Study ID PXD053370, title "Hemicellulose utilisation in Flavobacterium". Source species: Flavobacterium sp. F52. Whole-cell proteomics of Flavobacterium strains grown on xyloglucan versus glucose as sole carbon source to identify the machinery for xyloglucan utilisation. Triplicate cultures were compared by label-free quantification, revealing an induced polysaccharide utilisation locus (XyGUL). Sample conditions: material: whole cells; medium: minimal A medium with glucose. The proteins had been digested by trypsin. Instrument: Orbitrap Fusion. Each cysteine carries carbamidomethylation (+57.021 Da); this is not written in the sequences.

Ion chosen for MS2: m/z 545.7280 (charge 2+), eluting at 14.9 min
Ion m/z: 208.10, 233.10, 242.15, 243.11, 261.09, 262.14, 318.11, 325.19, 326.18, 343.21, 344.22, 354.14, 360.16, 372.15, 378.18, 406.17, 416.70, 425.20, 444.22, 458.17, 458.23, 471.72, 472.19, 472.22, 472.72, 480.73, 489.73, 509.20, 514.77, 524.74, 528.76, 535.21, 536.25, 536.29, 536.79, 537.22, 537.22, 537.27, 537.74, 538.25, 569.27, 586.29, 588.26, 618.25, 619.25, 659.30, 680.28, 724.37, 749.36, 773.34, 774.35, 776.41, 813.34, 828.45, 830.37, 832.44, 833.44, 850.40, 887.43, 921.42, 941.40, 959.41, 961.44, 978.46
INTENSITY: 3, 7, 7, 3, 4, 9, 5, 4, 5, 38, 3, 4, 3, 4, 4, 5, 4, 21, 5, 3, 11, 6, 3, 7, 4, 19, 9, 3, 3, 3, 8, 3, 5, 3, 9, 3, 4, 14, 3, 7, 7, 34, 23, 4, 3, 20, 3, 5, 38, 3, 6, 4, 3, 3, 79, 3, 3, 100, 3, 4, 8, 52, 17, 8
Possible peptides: {"MEGNAYYDK": "99%"}
Modifications: none
Theoretical neutral mass: 1089.4437 Da
Error: -2.1 ppm
Matched intensity: 36%
Bonds covered: 7 of 8
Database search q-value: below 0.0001
Residues whose order the peaks leave open: D8-K9
Marked peaks: y2 262.14; y3 425.20; y4 588.26; y5 659.30; y6 773.34; y7 830.37; y8 959.41; b2 261.09; b3 318.11; y6-18^2+ 378.18; y7-17 813.34; y8-18 941.40; a2 233.10; precursor-17^2+ 537.22; int. EGNA 372.15; int. GNAY 406.17